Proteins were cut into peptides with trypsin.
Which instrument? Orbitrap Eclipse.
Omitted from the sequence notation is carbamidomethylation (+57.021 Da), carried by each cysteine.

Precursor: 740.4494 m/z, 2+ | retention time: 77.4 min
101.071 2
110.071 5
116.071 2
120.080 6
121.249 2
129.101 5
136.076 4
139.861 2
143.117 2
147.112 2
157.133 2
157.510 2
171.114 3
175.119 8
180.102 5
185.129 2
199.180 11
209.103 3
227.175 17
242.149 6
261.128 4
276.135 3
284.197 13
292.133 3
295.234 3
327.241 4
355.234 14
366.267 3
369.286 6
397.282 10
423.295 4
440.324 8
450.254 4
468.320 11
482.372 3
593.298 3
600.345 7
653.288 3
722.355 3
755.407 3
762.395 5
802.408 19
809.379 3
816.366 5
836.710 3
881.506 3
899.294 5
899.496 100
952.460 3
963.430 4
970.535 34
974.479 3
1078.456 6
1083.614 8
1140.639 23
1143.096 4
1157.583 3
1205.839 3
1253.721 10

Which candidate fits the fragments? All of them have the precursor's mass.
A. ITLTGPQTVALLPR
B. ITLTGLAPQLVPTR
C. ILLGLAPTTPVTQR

(C)
Per candidate, the matched b and y ions number 1 for A, 2 for B and 10 for C.

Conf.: high, 99%
Peaks accounted for: 101.071 is immonium Q | 143.117 is int(LG-CO) | 157.133 is int(LA-CO) | 171.114 is int(LG) | 175.119 is y1 | 185.129 is int(LA) | 199.180 is a2 | 227.175 is b2 | 242.149 is int(GLA) | 284.197 is int(LLG) | 355.234 is int(LGLA) | 369.286 is a4 | 397.282 is b4 | 450.254 is y8++ | 600.345 is y5 | 899.496 is y8 | 970.535 is y9 | 1083.614 is y10 | 1140.639 is y11 | 1253.721 is y12